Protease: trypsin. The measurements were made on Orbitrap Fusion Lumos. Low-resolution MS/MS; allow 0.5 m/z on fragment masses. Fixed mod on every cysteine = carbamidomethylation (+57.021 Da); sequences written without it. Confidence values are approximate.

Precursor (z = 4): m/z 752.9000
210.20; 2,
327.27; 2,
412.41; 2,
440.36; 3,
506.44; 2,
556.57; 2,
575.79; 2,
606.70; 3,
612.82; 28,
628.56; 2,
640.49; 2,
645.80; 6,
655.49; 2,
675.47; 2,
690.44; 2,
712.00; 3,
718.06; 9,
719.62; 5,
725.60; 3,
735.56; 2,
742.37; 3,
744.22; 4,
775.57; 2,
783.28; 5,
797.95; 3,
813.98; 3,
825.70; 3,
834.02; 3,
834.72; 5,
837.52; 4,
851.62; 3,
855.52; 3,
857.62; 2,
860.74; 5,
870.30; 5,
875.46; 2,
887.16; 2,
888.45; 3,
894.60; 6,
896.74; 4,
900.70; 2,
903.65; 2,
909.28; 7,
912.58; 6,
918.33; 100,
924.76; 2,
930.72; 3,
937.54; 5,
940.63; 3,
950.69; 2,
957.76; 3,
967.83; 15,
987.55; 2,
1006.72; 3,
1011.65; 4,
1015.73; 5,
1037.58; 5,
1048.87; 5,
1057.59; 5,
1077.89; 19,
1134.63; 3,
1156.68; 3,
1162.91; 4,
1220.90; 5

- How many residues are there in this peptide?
  A total of 30 residues.

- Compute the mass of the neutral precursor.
  3007.571 Da = 4 × (m/z − 1.00728).

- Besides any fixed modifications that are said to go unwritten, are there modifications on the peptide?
  No, there is none to report.

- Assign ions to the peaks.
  [(612.82, "y18 3+"), (655.49, "y7"), (742.37, "b8"), (834.02, "y16 2+"), (855.52, "b9"), (912.58, "b10"), (918.33, "y18 2+"), (940.63, "y9"), (967.83, "y19 2+"), (1057.59, "b11-H2O"), (1077.89, "y21 2+"), (1156.68, "b12-H2O")]

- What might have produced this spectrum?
  QASGLIDGLGYVPATESAKPLREGPPTAGR
Chance of being right: 0.99